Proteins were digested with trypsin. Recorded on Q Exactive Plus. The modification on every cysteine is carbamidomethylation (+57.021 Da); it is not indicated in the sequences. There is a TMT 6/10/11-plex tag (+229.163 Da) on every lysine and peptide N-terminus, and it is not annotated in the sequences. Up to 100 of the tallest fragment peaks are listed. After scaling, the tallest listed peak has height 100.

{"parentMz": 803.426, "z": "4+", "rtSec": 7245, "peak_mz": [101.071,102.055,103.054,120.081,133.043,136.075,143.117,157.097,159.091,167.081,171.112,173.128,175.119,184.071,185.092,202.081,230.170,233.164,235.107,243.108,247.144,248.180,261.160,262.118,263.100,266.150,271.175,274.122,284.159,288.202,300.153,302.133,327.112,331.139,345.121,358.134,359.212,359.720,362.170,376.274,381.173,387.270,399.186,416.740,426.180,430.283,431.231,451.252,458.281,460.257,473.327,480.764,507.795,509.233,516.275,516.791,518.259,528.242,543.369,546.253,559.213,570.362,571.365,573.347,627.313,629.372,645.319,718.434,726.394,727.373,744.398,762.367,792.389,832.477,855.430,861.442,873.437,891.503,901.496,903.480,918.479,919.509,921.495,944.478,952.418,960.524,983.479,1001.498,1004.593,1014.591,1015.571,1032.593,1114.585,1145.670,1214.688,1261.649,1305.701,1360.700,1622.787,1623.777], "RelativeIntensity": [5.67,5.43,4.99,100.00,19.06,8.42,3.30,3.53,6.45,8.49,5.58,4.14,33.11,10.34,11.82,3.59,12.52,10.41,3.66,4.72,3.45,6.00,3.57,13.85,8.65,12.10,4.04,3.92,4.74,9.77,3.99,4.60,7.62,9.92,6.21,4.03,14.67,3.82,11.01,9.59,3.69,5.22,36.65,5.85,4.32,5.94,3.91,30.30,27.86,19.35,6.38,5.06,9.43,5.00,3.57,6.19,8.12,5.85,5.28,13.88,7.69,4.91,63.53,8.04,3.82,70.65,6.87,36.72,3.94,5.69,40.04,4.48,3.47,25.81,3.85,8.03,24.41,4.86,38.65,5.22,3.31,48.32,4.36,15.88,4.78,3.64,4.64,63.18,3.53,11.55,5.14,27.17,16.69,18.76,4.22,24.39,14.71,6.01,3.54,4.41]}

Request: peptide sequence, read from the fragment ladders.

Precursor m/z 803.426, charge 4+, neutral mass 3209.675 Da.

y-ion series, C-terminus onward, starting at 19.018 (water plus a proton):
y1 175.119: +156.101 = R
y2 288.202: +113.083 = L/I
y3 387.270: +99.068 = V
y 629.372: +242.102 = perhaps N + Q (order unknown)
y 744.398: +115.026 = D
y 873.437: +129.039 = E
y 944.478: +71.041 = A
y 1001.498: +57.020 = G
y 1114.585: +113.087 = L/I
y 1261.649: +147.064 = F
y 1360.700: +99.051 = V
Difference between MH+ and the last y ion: 1849.98 = an open gap

We read the b series from the N-terminus, starting from a proton (1.007):
b1 359.212: +358.205 = E with the terminal +229.16
b2 458.281: +99.069 = V
b3 571.365: +113.084 = L/I
b4 718.434: +147.069 = F
b5 832.477: +114.043 = N
b6 919.509: +87.032 = S
b7 1032.593: +113.084 = L/I
b8 1145.670: +113.077 = L/I
b9 1305.701: +160.031 = C(+57.02)

Given the precursor mass, the b ion at 1305.701 and the y ion at 1360.700 break bonds that are 545.29 apart: an open gap

Together the steps give EVLFNSLLC[gap 545.29]VFLGAED[gap 242.102]VLR, with each open stretch written as its mass. L stands for leucine or isoleucine, which have the same mass.

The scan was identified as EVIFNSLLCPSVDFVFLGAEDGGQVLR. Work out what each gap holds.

545.29: PSVDF, 545.249 by calculation
242.102: GGQ, 242.102 by calculation
Its calculated mass is 3209.663 Da, and the precursor gives 3209.675.

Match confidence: very high
Ions assigned: imm F (120.08) | y(6) (629.37) | b(3) (571.37) | y(10) (1001.50) | b(6) (919.51) | y(7) (744.40) | b(6)-H2O (901.50) | b(4) (718.43) | internal PSVD (399.19) | y(1) (175.12) | b(2) (458.28) | b(7) (1032.59) | b(5) (832.48) | y(8) (873.44) | y(12) (1261.65) | imm C(cam) (133.04) | b(8) (1145.67) | y(11) (1114.59) | y(9) (944.48) | b(9) (1305.70) | b(1) (359.21) | internal PSVDF (546.25) | internal FN (262.12) | whole tag (230.17) | internal PSV-H2O (266.15) | internal PS (185.09) | b(7)-H2O (1014.59) | internal VDF (362.17) | internal IF-CO (233.16) | internal NS-H2O (184.07) | y(2) (288.20) | internal DF (263.10) | internal PS-H2O (167.08) | y(16)(2+) (861.44) | internal CPS-H2O (327.11) | internal PSVDFV (645.32) | internal CPS (345.12) | y(13) (1360.70) | a(2) (430.28) | y(7)-NH3 (727.37) | imm Q (101.07) | internal LG (171.11) | imm E (102.06) | a(3) (543.37) | y(3) (387.27) | b(7)-NH3 (1015.57) | internal PSV (284.16) | internal GGQ (243.11) | y(10)-H2O (983.48) | internal SVD (302.13) | y(2)-NH3 (271.18) | internal DGGQ (358.13) | y(7)-H2O (726.39) | internal LC (274.12) | y(8)-H2O (855.43) | internal DF-CO (235.11) | internal NS (202.08) | internal IF (261.16) | internal PS-CO (157.10) | a(7) (1004.59) | internal FV (247.14) | internal LG-CO (143.12)